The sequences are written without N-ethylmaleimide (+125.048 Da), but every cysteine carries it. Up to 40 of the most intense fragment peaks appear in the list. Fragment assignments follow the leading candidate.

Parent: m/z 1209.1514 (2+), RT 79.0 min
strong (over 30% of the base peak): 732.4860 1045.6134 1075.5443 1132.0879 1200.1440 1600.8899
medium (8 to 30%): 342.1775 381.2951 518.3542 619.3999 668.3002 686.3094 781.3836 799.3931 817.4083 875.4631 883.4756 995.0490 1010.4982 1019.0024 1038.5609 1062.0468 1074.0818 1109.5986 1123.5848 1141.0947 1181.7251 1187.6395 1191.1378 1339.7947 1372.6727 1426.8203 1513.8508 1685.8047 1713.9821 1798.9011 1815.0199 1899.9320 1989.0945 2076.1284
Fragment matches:
- y3+, 381.2951
- y4+, 518.3542
- y5+, 619.3999
- y6+, 732.4860
- y9+, 1045.6134
- y10+, 1181.7251
- y12+, 1339.7947
- y13+, 1426.8203
- y14+, 1513.8508
- y15+, 1600.8899
- y16+, 1713.9821
- y17+, 1815.0199
- y19+, 1989.0945
- y19++, 995.0490
- y20+, 2076.1284
- y20++, 1038.5609
- y21++, 1074.0818
- y22++, 1109.5986
- b5+, 342.1775
- b10+, 817.4083
- b16+, 1372.6727
- b19+, 1685.8047
- b20+, 1798.9011
- b21+, 1899.9320
- b22++, 1019.0024
- b23++, 1075.5443
- b24++, 1132.0879
- b9-H2O+, 686.3094
- b10-H2O+, 799.3931
- b22-NH3++, 1010.4982
- b24-NH3++, 1123.5848
- precursor-H2O++, 1200.1440
Peptide call: GAAAASSSTISSSSAK[Label:13C(6)15N(2)]PTDITHLIK[Label:13C(6)15N(2)], 99%
Chemical formula: C89[13C]12H173N25[15N]4O38 | Monoisotopic mass: 2416.2780 Da | Precursor mass error: +4.2 ppm | Explained intensity: 88% | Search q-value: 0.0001 | Protein: Nuclear autoantigenic sperm protein homolog (Nasp, Q9I7K6) | Location: 445-469 | Taxon: Drosophila melanogaster | Order not fixed by the main ion series: G1-A3, S14-A15, P17-D19

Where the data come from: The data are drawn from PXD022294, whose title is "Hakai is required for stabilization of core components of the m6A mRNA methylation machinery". Material from Drosophila melanogaster was analysed. The sample: strain: S2R+; material: cells; silac mix: Hakai knockdown (heavy) vs lacZ control knockdown (light), forward. The peptides come from proteins digested with trypsin. Acquisition details: instrument Q Exactive Plus, fragmentation HCD.